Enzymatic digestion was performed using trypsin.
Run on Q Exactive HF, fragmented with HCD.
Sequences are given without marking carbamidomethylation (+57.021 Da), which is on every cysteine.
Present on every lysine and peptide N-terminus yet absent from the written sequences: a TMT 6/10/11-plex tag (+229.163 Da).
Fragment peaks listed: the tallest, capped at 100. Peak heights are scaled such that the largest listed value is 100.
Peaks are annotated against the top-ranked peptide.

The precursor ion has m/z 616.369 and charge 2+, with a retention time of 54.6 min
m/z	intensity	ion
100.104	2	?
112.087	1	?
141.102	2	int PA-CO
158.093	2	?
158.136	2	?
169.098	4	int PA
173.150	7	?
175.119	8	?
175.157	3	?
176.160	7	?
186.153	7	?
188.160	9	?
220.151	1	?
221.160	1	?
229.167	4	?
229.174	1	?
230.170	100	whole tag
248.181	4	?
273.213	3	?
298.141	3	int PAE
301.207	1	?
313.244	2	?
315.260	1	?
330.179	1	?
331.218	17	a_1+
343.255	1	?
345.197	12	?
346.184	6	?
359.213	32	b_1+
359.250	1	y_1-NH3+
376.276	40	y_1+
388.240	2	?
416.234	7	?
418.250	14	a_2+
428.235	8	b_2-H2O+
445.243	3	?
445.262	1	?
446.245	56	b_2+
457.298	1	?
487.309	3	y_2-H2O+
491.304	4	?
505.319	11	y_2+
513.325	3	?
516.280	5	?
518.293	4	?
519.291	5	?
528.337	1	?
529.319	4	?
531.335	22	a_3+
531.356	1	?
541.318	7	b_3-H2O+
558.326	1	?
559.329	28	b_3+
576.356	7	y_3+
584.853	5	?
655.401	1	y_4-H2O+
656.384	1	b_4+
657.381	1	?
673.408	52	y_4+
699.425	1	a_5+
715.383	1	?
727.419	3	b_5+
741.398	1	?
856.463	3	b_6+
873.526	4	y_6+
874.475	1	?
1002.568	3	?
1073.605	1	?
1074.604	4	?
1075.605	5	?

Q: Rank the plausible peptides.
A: ESLPAEK
Confidence: 98%

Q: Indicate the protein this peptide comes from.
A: Uncharacterized protein (EHUX00137_LOCUS35441, A0A7S3TCX4), residues 270 to 276; number of other genes with the same peptide: 2.

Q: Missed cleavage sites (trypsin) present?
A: None were missed.